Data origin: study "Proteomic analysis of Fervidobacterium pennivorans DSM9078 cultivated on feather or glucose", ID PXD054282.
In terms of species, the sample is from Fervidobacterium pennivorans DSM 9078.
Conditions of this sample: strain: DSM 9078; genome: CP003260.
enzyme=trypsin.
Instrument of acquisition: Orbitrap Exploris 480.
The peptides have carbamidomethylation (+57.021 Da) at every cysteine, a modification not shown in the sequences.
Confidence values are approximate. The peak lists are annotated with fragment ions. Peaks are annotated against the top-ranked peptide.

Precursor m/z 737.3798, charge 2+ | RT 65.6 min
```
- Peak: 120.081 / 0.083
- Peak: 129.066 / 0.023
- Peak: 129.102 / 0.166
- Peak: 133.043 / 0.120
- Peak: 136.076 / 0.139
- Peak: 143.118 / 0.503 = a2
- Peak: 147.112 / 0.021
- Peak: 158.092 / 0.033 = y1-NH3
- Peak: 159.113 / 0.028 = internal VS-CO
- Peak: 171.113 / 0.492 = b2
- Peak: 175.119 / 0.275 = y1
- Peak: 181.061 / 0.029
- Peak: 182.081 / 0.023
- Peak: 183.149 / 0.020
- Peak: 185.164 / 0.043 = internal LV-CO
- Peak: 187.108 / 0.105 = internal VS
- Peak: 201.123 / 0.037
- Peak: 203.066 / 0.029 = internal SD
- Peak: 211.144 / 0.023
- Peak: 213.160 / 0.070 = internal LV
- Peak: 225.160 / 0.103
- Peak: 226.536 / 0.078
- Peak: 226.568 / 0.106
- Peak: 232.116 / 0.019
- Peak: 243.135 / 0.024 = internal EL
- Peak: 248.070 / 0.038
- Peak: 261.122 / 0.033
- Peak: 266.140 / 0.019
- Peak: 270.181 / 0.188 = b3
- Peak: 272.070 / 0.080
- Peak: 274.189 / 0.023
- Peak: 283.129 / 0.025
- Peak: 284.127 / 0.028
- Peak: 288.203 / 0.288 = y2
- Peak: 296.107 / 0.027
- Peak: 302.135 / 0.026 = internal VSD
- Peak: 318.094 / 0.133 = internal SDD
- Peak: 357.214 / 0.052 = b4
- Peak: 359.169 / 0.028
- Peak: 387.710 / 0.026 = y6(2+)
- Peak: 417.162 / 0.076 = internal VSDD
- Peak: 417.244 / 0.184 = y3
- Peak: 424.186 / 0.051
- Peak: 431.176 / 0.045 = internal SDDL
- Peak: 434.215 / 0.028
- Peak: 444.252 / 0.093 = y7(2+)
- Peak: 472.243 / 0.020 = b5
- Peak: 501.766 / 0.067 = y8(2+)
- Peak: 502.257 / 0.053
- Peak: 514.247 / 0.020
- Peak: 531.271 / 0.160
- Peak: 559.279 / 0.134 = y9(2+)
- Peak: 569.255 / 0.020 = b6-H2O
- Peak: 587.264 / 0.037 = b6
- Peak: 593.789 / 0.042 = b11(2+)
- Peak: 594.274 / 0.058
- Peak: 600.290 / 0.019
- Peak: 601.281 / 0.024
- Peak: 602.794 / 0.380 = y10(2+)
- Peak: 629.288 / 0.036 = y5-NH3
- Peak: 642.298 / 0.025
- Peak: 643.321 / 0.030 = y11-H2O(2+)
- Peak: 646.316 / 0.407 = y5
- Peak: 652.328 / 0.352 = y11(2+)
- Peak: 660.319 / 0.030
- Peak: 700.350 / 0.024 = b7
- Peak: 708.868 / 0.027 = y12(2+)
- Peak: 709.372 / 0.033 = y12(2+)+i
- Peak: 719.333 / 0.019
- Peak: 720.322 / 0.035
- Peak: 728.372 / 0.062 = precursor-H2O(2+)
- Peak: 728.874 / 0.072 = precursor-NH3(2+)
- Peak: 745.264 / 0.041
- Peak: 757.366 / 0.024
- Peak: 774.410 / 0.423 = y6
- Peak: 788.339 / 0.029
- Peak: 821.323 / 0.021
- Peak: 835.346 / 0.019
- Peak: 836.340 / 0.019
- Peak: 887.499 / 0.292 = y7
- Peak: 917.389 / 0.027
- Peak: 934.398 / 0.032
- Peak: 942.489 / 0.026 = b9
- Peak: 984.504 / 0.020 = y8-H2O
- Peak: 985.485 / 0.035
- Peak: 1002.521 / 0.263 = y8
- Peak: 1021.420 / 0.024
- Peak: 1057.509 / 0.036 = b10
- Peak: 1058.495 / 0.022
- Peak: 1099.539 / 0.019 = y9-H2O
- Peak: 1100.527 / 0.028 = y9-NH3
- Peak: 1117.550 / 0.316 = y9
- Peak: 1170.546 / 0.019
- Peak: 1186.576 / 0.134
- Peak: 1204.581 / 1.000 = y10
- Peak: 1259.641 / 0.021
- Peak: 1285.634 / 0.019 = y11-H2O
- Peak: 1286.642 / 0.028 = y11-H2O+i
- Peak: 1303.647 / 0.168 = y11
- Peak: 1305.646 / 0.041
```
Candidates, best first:
1. GLVSDDLKNDELR	near certain, 99%
PTMs: none
Molecular formula: C61H104N18O24
Cleavages seen: 12 of 12
From protein: ABC-type sugar transport system, periplasmic component (Ferpe_0452, H9UAP9)
Location: 228-240
Stretches of unproven order: none